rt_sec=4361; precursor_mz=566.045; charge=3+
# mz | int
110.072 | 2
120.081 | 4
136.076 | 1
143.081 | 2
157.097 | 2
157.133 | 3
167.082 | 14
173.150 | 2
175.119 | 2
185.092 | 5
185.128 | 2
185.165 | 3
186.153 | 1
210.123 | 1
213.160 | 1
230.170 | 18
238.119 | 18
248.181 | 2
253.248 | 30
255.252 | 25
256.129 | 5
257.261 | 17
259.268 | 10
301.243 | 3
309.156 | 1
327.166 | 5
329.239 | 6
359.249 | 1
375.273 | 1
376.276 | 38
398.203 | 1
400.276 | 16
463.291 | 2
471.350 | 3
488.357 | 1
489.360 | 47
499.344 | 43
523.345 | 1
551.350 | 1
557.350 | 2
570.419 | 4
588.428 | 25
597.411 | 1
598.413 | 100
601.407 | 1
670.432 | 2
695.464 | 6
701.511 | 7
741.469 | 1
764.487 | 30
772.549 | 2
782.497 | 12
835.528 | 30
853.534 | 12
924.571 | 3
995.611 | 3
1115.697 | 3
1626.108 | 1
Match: (tmt)-VAVVPSAAALVIK(tmt) (very high, 99%)
Molecular formula: C74[13C]8H144N16[15N]2O19
Share of listed intensity explained: 80%
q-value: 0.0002
Measured neutral mass: 1695.113 Da
Order not shown by the fragments: none
Annotated peaks: 143.081 int AA; 157.097 int PS-CO; 157.133 int AL-CO; 167.082 int PS-H2O; 185.092 int PS; 185.128 int AL; 185.165 int LV-CO; 213.160 int LV; 230.170 whole tag; 238.119 int PSA-H2O; 256.129 int PSA; 301.243 a_1; 327.166 int PSAA; 329.239 b_1; 359.249 y_1-NH3; 376.276 y_1; 398.203 int PSAAA; 400.276 b_2; 471.350 a_3; 489.360 y_2; 499.344 b_3; 570.419 y_3-H2O; 588.428 y_3; 598.413 b_4; 695.464 b_5; 701.511 y_4; 764.487 b_6-H2O; 772.549 y_5; 782.497 b_6; 835.528 b_7-H2O; 853.534 b_7; 924.571 b_8; 995.611 b_9

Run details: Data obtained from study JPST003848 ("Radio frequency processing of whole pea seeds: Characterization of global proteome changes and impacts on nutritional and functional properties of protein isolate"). The origin of the sample is Lathyrus oleraceus subsp. oleraceus. Recorded for this sample: material: seed protein isolate. Proteolysis: trypsin. The data come from Q Exactive.